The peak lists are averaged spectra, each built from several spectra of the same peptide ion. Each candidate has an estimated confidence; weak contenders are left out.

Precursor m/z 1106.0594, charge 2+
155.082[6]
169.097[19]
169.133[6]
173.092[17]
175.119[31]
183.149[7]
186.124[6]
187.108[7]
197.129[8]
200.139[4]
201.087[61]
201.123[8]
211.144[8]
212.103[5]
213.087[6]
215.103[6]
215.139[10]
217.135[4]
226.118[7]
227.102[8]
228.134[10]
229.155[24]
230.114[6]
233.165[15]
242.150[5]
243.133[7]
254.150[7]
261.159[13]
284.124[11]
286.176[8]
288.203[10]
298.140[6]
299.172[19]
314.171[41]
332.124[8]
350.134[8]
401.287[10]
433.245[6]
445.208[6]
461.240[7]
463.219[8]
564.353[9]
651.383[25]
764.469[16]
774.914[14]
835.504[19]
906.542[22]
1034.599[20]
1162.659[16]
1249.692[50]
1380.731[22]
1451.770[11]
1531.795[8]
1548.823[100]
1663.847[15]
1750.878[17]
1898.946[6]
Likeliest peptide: AEIFSDPAMSQQAALSYLLR
Assignment confidence: confident
Close rivals: n/a
Formula: C98H155N25O31S | Theoretical neutral mass: 2210.1042 Da | Source protein: Translocation and assembly module subunit TamB (tamB, P39321) | Protein's organism: Escherichia coli | Order not fixed by the main ion series: A1-E2
Fragment assignments: internal-PA at 169.097 | a2 at 173.092 | y1 at 175.119 | b2 at 201.087 | internal-LS at 201.123 | internal-DP at 213.087 | internal-EI-CO at 215.139 | internal-IF-CO at 233.165 | internal-EI at 243.133 | internal-IF at 261.159 | internal-DPA at 284.124 | a3 at 286.176 | y2 at 288.203 | b3 at 314.171 | internal-FSD-H2O at 332.124 | internal-FSD at 350.134 | y3 at 401.287 | a4 at 433.245 | b4 at 461.240 | internal-IFSD at 463.219 | y4 at 564.353 | y5 at 651.383 | y6 at 764.469 | y14^2 at 774.914 | y7 at 835.504 | y8 at 906.542 | y9 at 1034.599 | y10 at 1162.659 | y11 at 1249.692 | y12 at 1380.731 | y13 at 1451.770 | y14-NH3 at 1531.795 | y14 at 1548.823 | y15 at 1663.847 | y16 at 1750.878

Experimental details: Species: Escherichia coli. For these spectra the fragmentation method was HCD.